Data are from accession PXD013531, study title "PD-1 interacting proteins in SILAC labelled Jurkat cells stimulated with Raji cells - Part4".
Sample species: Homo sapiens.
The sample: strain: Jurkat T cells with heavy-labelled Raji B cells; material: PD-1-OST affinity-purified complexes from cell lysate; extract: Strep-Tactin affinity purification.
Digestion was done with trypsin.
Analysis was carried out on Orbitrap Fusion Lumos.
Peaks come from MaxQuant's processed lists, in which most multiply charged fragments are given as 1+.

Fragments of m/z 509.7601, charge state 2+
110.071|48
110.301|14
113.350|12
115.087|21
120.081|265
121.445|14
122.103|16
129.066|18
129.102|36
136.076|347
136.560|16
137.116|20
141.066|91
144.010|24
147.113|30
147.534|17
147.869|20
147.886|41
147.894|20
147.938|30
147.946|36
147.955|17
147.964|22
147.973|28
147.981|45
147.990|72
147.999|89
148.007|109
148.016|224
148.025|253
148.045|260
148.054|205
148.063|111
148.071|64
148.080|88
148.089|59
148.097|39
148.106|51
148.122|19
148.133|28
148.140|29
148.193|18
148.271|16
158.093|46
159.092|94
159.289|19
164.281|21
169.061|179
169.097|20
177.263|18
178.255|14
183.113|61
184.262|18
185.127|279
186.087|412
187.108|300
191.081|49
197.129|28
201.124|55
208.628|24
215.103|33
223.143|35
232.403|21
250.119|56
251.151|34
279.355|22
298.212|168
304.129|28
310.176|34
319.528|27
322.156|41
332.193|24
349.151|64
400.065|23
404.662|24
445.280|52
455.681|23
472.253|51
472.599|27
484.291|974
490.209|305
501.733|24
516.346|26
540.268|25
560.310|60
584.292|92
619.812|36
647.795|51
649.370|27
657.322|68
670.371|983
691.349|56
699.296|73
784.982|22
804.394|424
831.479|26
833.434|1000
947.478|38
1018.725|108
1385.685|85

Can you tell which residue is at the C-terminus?
It is arginine (R).

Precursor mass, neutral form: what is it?
1017.506 Da, where the mass equals 2 times (m/z − 1.00728).

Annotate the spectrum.
136.08 [Y immonium]; 158.09 [a2]; 159.09 [W immonium]; 169.06 [b2-NH3]; 185.13 [y1]; 186.09 [b2]; 298.21 [y2]; 349.15 [b3]; 484.29 [y3]; 670.37 [y4]; 833.43 [y5]; 947.48 [y6]

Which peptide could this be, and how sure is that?
1. ANYWWLR[Label:13C(6)15N(4)] | 0.99

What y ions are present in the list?
y1, y2, y3, y4, y5 and y6.

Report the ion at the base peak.
The peak at m/z 833.434 is y5: the last 5 residues (YWWLR), charge 1+.

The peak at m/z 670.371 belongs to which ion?
The peak at m/z 670.371 belongs to y4, i.e. the last 4 residues (WWLR), charge 1+.

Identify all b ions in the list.
b2 and b3.